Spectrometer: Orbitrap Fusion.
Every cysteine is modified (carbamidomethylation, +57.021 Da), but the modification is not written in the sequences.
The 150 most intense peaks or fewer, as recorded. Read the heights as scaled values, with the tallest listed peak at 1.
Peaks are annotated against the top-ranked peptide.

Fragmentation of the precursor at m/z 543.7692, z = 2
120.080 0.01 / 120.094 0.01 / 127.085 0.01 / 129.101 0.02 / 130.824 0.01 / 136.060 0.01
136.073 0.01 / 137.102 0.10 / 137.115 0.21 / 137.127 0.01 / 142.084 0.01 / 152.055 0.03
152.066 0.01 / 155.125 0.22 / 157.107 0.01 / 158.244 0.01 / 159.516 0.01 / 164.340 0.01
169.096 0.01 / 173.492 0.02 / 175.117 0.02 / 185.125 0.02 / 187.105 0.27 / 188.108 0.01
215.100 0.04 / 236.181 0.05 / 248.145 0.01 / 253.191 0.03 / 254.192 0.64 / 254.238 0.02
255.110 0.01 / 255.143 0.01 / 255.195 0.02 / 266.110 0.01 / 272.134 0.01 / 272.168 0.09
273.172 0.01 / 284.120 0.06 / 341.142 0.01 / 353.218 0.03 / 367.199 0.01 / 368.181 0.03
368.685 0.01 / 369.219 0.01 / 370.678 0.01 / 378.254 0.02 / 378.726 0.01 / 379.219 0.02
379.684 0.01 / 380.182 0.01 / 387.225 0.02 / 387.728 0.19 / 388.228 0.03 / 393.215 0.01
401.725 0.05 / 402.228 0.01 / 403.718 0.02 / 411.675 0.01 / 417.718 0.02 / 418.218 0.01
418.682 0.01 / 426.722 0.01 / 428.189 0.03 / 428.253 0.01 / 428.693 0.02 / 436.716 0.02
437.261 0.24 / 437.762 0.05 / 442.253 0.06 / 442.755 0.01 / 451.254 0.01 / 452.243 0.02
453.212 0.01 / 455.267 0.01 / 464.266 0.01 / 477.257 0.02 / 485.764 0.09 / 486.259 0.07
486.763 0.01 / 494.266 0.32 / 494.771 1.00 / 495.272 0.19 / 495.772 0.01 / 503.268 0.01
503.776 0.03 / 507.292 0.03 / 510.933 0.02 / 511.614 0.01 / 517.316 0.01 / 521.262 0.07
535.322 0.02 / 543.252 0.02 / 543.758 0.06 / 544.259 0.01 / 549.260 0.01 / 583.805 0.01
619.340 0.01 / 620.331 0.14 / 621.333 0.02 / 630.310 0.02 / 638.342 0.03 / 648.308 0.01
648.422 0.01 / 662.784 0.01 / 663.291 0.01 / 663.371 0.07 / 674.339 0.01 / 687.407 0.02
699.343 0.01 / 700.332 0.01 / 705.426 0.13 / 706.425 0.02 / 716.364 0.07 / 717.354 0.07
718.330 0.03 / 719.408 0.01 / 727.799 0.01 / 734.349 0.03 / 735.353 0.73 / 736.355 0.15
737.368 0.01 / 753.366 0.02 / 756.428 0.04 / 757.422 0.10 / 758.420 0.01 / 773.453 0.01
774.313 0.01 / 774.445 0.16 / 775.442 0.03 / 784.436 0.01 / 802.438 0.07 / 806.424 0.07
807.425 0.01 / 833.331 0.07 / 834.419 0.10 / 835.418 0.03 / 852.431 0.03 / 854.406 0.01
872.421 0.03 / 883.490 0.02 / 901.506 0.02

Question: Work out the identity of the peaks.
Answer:
137.115  y1-H2O
155.125  y1
187.105  a2
188.108  a2 isotope
215.100  b2
236.181  y2-H2O
254.192  y2
284.120  b3-H3PO4
341.142  b4-H3PO4
353.218  y6 2+
368.181  b7-H3PO4 2+
368.685  b7-H3PO4 2+ isotope
369.219  y3
387.728  y7-H3PO4 2+
388.228  y7-H3PO4 2+ isotope
417.718  b8-H3PO4 2+
418.218  b8-H3PO4 2+ isotope
436.716  y7 2+
437.261  y8-H3PO4 2+
437.762  y8-H3PO4 2+ isotope
452.243  internal GLR[Label:13C(6)15N(4)]D
494.771  p-H3PO4 2+
495.272  p-H3PO4 2+ isotope
495.772  p-H3PO4 2+ 2nd isotope
517.316  y4-H2O
535.322  y4
543.758  p 2+
544.259  p 2+ isotope
620.331  b6-H3PO4
621.333  b6-H3PO4 isotope
687.407  y6-H2O
705.426  y6
706.425  y6 isotope
735.353  b7-H3PO4
736.355  b7-H3PO4 isotope
737.368  b7-H3PO4 2nd isotope
774.445  y7-H3PO4
775.442  y7-H3PO4 isotope
833.331  b7
834.419  b8-H3PO4
835.418  b8-H3PO4 isotope
854.406  y7-H2O
872.421  y7

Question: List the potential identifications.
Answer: DVS[Phospho]GLR[Label:13C(6)15N(4)]DVK[Label:13C(6)15N(2)] (prob. 99%)

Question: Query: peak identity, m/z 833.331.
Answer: m/z 833.331 is due to b7, that is, the first 7 residues (DVSGLRD), charge 1+.

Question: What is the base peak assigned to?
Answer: The peak at m/z 494.771 is assigned to p-H3PO4 2+, which represents the whole peptide after loss of phosphoric acid.

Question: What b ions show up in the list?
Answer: b2 and b7.

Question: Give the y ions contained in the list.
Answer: y1, y2, y3, y4, y6 and y7.